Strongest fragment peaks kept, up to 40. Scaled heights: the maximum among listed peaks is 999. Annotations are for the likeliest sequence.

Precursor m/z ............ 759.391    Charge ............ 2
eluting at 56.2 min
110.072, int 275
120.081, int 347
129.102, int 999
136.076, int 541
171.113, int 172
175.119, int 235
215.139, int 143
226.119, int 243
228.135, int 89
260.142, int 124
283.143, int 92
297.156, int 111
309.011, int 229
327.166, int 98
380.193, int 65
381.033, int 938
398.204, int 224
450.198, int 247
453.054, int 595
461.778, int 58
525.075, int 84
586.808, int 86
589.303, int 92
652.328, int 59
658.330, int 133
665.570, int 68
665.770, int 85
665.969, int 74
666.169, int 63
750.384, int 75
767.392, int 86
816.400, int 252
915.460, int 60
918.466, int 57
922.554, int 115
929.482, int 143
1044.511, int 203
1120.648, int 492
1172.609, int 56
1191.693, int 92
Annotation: y_1 175.12; y_5 658.33; y_6++ 380.19; y_7 816.40; y_8 929.48; y_9 1044.51; y_10 1172.61; y_10++ 586.81; y_11++ 652.33; b_2 215.14; b_5 589.30; precursor-H2O++ 750.38
Potential peptides:
#1 LTMKDIGTPEAWR (almost certain)
Explained intensity: 19%; Backbone bonds with an ion: 8 of 12; Source protein: AT-rich interactive domain-containing protein 1A (Arid1a, A2BH40); Position in protein: 1660-1672; Protein's organism: Mus musculus; Neutral mass: 1516.767 Da
Probable co-eluting peptide: TPQAPTPANLVVGPR, charge 2, m/z 759.43; its peaks: b_3 327.17; b_4 398.20; y_9 922.55; y_11 1120.65; y_12 1191.69

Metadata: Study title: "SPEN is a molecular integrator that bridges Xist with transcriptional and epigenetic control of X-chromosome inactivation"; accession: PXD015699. Organism(s): Mus musculus. Proteolytic enzyme: trypsin. Precursors were fragmented using HCD; instrument: Q Exactive HF-X.